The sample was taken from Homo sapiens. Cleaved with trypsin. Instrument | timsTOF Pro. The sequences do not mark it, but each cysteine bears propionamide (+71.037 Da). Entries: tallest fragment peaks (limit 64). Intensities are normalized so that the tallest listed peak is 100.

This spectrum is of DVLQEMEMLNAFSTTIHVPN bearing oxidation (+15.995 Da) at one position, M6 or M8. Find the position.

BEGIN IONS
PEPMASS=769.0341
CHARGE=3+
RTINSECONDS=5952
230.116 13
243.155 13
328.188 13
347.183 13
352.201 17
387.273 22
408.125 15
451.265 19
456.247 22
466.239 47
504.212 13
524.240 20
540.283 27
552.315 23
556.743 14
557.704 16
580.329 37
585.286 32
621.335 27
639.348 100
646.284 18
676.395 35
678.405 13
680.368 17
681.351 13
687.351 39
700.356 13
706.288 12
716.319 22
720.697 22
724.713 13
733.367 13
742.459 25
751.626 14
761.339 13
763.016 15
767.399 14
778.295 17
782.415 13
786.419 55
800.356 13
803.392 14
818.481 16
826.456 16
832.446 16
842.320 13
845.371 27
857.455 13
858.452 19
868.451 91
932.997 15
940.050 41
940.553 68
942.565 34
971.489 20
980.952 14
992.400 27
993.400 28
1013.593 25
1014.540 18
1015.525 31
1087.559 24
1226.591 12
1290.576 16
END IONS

M8, not M6, is consistent with b6 at 716.319 and b7 at 845.371. Assigned site M8: DVLQEMEM(+15.99)LNAFSTTIHVPN.

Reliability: near certain, 98%
What each peak is: 230.116 (y2); 466.239 (y4); 680.368 (y6); 868.451 (y8); 1015.525 (y9); 328.188 (b3); 456.247 (b4); 585.286 (b5); 716.319 (b6); 845.371 (b7); 992.400 (b8); 1290.576 (b11); 980.952 (y17-NH3^2); 763.016 (precursor-H2O^3); 352.201 (int(TIH)); 408.125 (int(MEM(+15.99))); 451.265 (int(TIHV)); 504.212 (int(EM(+15.99)LN)); 993.400 (b8 isotope)